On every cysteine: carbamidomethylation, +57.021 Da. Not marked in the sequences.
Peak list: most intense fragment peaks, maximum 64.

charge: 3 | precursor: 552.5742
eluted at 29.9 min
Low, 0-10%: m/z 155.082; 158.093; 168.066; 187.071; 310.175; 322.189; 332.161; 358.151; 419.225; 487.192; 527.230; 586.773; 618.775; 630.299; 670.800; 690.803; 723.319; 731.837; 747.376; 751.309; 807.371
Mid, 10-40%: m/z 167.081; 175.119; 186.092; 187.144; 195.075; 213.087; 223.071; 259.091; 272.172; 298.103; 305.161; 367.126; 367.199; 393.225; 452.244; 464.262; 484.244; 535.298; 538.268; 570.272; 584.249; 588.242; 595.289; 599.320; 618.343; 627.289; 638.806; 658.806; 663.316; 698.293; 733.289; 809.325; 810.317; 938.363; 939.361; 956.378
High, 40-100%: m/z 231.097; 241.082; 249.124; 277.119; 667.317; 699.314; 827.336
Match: EEGSNGDREMSAAFR
Estimated probability: 99%
Chemical formula: C65H102N22O27S | Precursor mass error: +0.1 ppm | Bond coverage: 9 of 14 | Observed mass: 1654.701 Da | Order taken from the database: G6-D7, R8-S11
Fragment annotation: 158.093 = y1-17 | 175.119 = y1 | 231.097 = a2 | 241.082 = b2-18 | 259.091 = b2 | 298.103 = b3-18 | 305.161 = y2-17 | 322.189 = y2 | 393.225 = y3 | 464.262 = y4 | 484.244 = y8^2 | 570.272 = y10^2 | 618.775 = y11-17^2 | 627.289 = y11^2 | 670.800 = y12^2 | 690.803 = y13-17^2 | 699.314 = y13^2 | 827.336 = b8-18 | 956.378 = b9-18

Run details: The proteins had been digested by trypsin. The mass spectrometer was Q Exactive.